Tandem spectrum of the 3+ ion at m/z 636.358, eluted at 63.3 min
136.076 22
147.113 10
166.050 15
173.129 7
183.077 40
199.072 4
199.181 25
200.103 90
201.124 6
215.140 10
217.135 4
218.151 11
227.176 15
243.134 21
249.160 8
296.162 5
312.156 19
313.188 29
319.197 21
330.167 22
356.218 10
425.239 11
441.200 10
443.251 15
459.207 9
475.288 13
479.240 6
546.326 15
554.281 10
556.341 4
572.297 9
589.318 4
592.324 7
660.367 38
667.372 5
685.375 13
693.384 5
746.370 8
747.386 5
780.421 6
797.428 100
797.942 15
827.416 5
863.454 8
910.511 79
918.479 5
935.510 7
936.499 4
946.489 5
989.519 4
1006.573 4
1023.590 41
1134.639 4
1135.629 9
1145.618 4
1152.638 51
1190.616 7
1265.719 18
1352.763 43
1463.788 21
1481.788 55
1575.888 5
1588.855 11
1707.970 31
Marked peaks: 147.113 -> y1, 183.077 -> b2-NH3, 199.181 -> int(LI-CO), 200.103 -> b2, 201.124 -> y2-NH3, 215.140 -> int(IE-CO), 218.151 -> y2, 227.176 -> int(LI), 243.134 -> int(IE), 296.162 -> b3-NH3, 312.156 -> int(IES-H2O), 313.188 -> b3, 319.197 -> y3, 330.167 -> int(IES), 356.218 -> int(LIE), 443.251 -> int(LIES), 459.207 -> int(ESLE), 475.288 -> y5, 546.326 -> y6, 660.367 -> y7, 797.428 -> y8, 797.942 -> y15^2+, 910.511 -> y9, 1006.573 -> y10-NH3, 1023.590 -> y10, 1134.639 -> y11-H2O, 1135.629 -> y11-NH3, 1152.638 -> y11, 1265.719 -> y12, 1352.763 -> y13, 1463.788 -> y14-H2O, 1481.788 -> y14, 1588.855 -> b15, 1707.970 -> y16
Top hit: AQLIESLEILHNAGVTAK (prob. 99%)
Monoisotopic mass: 1906.0524 Da
Intensity explained: 81%
From protein: Ubiquitin-like domain-containing protein (CAALFM_C501890WA, A0A1D8PNB1)
Residues: 103-120
Organism: Candida albicans
Neutral mass: 1906.052 Da

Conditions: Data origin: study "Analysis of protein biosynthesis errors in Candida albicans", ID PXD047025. Organism: Candida albicans. Sample conditions: strain: T0; genotype: wild type; material: cells; medium: YPD; time: exponential phase (OD 1.0-1.5). Proteins were proteolysed with trypsin. The experiment used Q Exactive as its mass spectrometer.